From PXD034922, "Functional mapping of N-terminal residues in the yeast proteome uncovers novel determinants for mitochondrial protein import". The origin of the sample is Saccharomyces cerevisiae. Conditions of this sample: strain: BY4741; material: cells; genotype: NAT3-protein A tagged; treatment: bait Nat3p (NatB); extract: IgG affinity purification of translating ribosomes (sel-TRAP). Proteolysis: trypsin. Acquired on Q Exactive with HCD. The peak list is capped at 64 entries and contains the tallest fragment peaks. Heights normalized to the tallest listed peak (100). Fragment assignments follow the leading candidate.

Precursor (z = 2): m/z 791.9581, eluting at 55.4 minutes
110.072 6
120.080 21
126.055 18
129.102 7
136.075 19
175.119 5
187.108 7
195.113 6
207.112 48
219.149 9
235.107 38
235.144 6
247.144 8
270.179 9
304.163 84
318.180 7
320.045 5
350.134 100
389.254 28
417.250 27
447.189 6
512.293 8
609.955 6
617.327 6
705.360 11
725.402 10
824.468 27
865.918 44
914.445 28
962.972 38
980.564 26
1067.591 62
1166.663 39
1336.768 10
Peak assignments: y1 +R at 175.119, y4 +SHL at 512.293, y6 +NV at 725.402, y7 +V at 824.468, y9 +GV at 980.564, y10 +S at 1067.591, y11 +V at 1166.663, y13 +GL at 1336.768, b2 +VF at 247.144, b3 +G at 304.163, b4 +L at 417.250, a2 at 219.149, a4 at 389.254, VS internal at 187.108, GLV internal at 270.179, FGL internal at 318.180, immonium H at 110.072, immonium F at 120.080
Putative IDs:
1. VFGLVSGVVNVSHLR (firm, 99%)
Mods: none
Monoisotopic mass: 1581.8991 Da
Explained intensity: 50%
Bond coverage: 9 of 14
Measured neutral mass: 1581.902 Da
Order not shown by the fragments: V1-F2, G7-V8, N10-V11, S12-L14